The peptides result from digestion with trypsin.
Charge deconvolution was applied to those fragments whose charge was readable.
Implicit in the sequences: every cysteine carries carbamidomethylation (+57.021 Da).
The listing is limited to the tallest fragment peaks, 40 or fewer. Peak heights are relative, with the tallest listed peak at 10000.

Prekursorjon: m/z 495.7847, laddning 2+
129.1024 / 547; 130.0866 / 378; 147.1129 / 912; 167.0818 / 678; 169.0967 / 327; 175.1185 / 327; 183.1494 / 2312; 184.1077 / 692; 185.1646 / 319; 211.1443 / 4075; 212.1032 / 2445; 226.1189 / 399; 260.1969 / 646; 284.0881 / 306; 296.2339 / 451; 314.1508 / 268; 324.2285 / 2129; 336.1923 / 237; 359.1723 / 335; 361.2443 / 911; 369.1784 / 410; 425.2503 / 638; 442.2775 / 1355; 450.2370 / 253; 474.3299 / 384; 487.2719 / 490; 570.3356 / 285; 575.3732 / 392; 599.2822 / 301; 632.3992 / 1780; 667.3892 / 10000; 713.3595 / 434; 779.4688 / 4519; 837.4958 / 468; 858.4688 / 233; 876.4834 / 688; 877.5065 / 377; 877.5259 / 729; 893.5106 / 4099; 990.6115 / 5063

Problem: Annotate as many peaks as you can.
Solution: 147.1129 y(1); 260.1969 y(2); 361.2443 y(3); 474.3299 y(4); 575.3732 y(5); 632.3992 y(6); 779.4688 y(7); 893.5106 y(8); 212.1032 b(2); 359.1723 b(3); 129.1024 y(1)-H2O; 130.0866 y(1)-NH3; 876.4834 y(8)-NH3; 713.3595 b(7)-H2O; 184.1077 a(2); 487.2719 prec-NH3++

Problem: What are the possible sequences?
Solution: {"PNFGTLTLK": "confident"}

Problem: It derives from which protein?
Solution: Talin-1 (LOC118280010, A0A9R0F135, Spodoptera frugiperda), residues 147 to 155; number of other genes with the same peptide: 2.

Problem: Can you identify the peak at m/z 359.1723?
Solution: The peak at m/z 359.1723 comes from b(3), that is, the first 3 residues (PNF), charge 1+.

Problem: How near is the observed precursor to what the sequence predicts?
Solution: The calculated m/z comes out at 495.7846, for an error of +0.3 ppm.